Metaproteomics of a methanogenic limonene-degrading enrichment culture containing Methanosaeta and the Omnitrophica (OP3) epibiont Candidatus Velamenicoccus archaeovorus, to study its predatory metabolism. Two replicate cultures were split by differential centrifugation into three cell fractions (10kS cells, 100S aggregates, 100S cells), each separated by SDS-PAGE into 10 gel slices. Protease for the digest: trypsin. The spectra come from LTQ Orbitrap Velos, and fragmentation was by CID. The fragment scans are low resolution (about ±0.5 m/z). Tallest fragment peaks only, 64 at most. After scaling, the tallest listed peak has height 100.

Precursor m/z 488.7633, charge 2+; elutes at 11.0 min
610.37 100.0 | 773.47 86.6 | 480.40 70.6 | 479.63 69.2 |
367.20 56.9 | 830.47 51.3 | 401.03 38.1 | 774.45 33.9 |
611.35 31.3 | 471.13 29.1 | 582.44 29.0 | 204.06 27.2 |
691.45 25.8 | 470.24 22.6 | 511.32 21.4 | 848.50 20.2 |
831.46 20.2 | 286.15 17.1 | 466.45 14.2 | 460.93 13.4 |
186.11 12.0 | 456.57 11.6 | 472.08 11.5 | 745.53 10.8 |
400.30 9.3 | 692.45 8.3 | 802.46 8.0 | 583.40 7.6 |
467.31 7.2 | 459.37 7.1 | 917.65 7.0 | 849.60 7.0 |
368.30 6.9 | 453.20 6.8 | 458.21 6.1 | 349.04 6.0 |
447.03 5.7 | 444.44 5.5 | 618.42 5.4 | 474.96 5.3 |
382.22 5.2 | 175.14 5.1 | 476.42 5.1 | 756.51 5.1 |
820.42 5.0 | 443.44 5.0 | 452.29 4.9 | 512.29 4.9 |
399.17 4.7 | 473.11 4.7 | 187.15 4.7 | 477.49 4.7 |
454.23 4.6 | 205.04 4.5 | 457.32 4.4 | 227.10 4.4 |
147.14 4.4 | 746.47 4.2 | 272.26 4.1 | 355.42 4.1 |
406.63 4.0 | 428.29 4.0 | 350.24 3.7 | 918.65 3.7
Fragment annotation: 147.14 = y1 | 186.11 = y2-H2O | 204.06 = y2 | 286.15 = b2 | 367.20 = y3 | 368.30 = y3 isotope | 466.45 = y4 | 479.63 = p-H2O++ | 511.32 = b4 | 512.29 = b4 isotope | 610.37 = b5 | 611.35 = b5 isotope | 691.45 = y6 | 692.45 = y6 isotope | 756.51 = b6-NH3 | 773.47 = b6 | 774.45 = b6 isotope | 802.46 = y7-H2O or a7 | 820.42 = y7 | 830.47 = b7 | 831.46 = b7 isotope
Top candidate: REPQVYGK
Confidence: almost certain, 99%
Chemical formula: C43H69N13O13
Monoisotopic mass: 975.5138 Da
Mass error: -1.8 ppm
Matched intensity: 58%
Bond coverage: 6 of 7
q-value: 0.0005
Residues whose order the peaks leave open: P3-Q4